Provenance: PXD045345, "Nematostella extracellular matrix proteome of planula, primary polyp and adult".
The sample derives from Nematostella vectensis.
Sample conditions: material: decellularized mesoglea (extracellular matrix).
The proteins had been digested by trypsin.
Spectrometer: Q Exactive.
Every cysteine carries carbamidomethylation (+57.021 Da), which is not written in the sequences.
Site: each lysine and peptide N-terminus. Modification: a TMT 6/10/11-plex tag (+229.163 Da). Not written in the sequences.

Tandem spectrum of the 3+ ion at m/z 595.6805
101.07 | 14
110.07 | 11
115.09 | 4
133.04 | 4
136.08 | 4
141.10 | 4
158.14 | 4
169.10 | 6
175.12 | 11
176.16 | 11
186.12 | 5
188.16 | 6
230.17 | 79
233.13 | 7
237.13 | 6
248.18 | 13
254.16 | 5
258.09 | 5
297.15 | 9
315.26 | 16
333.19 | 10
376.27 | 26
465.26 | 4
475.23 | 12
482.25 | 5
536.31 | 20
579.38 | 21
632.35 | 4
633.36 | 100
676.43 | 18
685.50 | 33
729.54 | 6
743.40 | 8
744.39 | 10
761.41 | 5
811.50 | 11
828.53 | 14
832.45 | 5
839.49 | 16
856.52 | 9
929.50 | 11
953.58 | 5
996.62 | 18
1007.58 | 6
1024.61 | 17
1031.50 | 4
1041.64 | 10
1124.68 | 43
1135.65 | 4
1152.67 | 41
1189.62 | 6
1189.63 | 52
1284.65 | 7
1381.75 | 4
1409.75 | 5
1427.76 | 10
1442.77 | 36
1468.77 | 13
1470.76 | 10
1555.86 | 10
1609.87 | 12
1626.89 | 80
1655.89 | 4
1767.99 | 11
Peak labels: 633.36 = y3+; 230.17 = intact tag; 1124.68 = a8+; 1152.67 = b8+; 1442.77 = y10+; 376.27 = y1+; 579.38 = b3-NH3+; 536.31 = y2+; 996.62 = a7+; 676.43 = b4-NH3+; 1024.61 = b7+; 839.49 = b5-NH3+; 315.26 = a1+; 101.07 = Q immonium; 828.53 = a5+; 929.50 = y6+; 744.39 = y4-NH3+; 297.15 = internal-PAQ; 856.52 = b5+; 743.40 = y4-H2O+; 1189.62 = y8+; 1007.58 = b7-NH3+; 761.41 = y4+; 832.45 = y5+; 953.58 = b6+; 1409.75 = b10+; 465.26 = y6++; 136.08 = Y immonium; 133.04 = C(cam) immonium; 1381.75 = a10+; 1135.65 = b8-NH3+
Potential peptides:
1. LPRPYPAQPCK (0.99)
Modifications: only the fixed ones
Monoisotopic mass: 1784.0173 Da
Precursor mass error: +1.3 ppm
Intensity explained: 59%
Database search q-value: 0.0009
Order taken from the database: P2-R3, P4-Y5